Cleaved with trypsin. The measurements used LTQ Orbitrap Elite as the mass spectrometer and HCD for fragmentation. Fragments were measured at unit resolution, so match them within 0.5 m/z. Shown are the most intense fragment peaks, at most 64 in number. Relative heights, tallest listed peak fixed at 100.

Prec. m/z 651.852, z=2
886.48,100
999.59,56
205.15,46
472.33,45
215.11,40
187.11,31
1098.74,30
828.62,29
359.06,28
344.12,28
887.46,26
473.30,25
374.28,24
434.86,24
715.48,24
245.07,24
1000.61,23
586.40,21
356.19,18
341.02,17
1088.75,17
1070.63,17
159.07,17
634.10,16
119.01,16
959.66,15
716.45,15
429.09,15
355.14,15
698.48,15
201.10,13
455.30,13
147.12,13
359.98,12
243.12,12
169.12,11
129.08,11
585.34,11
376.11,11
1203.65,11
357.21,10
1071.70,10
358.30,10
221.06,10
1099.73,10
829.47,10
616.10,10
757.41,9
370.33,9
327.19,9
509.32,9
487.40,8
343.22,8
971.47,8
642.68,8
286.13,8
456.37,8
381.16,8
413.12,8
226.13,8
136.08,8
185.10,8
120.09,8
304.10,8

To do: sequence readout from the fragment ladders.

The neutral mass is 1301.689 Da for the 2+ precursor at m/z 651.852.

y series, C-terminal end first, starting from the mass of water plus a proton (19.018):
y1 147.12: +128.10 = K/Q
y3 374.28: +227.16 = a gap, perhaps A + R, or K/Q + V, or L/I + N
y4 473.30: +99.02 = V
y5 586.40: +113.10 = L/I
y6 715.48: +129.08 = E
y7 828.62: +113.14 = L/I
y8 959.66: +131.04 = M
y9 1088.75: +129.09 = E
y10 1203.65: +114.90 = D
What is left from the last y ion to MH+: 99.05 = V

b series from the N-terminal end, starting value H+ (1.007):
b2 215.11: +214.10 = a gap, perhaps D + V, or L/I + T
b3 344.12: +129.01 = E

What the steps support is VDEMLELV[227.16 Da](K/Q); they leave the rest open. Each L may be isoleucine.

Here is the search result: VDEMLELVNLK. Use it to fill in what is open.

The gap of 227.16 is NL, calculated 227.127.
Calculated mass 1301.690 Da; observed 1301.689 Da.

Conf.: almost certain
Peak annotations: b2 215.11; a2 187.11; y7 828.62; b3 344.12; y4 473.30; y3 374.28; y6 715.48; y5 586.40; y3-H2O 356.19; y9 1088.75; y9-H2O 1070.63; y8 959.66; y4-H2O 455.30; y1 147.12; y1-H2O 129.08; y10 1203.65; y9-H2O 13C 1071.70; y7 13C 829.47